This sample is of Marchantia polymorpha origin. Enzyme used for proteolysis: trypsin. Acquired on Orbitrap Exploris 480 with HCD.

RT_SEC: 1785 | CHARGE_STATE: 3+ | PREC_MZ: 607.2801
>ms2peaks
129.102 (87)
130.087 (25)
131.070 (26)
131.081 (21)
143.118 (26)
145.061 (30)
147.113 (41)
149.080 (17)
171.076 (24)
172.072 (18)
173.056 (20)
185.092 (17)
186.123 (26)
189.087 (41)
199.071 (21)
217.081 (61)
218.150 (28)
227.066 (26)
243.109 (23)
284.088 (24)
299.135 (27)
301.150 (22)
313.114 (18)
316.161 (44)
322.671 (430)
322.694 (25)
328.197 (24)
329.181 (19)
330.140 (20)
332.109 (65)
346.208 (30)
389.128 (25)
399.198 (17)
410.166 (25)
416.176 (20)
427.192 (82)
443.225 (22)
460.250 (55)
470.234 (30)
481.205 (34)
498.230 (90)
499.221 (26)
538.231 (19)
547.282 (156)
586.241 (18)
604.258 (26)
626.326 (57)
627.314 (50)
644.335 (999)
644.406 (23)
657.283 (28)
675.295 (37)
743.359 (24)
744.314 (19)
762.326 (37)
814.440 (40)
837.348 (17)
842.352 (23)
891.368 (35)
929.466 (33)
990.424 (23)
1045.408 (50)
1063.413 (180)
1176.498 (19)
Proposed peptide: GKDDTSASEDGLPSNQAK
P(correct): 99%
Formula: C72H118N22O33; Theoretical neutral mass: 1818.8232 Da; Error: -2.6 ppm; Explained intensity: 86%; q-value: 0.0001; Observed mass: 1818.818 Da
Marked peaks: y(6) = 644.335, y(6) 2+ = 322.671, b(11) = 1063.413, y(5) = 547.282, internal PSNQA = 498.230, y(1)-H2O = 129.102, internal PSNQ = 427.192, internal DDT = 332.109, internal DT = 217.081, y(6)-H2O = 626.326, y(4) = 460.250, b(11)-H2O = 1045.408, y(6)-NH3 = 627.314, internal TS = 189.087, y(1) = 147.113, y(8) = 814.440, b(8) = 762.326, b(7) = 675.295, b(9) = 891.368, y(9) = 929.466, internal DG-CO = 145.061, y(3) = 346.208, y(2) = 218.150, b(7)-H2O = 657.283, internal PSN = 299.135, b(2) = 186.123, b(6) = 604.258, internal SEDG = 389.128, y(1)-NH3 = 130.087, y(3)-H2O = 328.197, internal TS-H2O = 171.076, internal NQ = 243.109, b(3) = 301.150, y(4)-NH3 = 443.225, internal DT-H2O = 199.071, b(4) = 416.176, internal DG = 173.056, internal SNQ = 330.140, b(12) = 1176.498, y(3)-NH3 = 329.181, b(8)-H2O = 744.314, b(6)-H2O = 586.241, internal PS = 185.092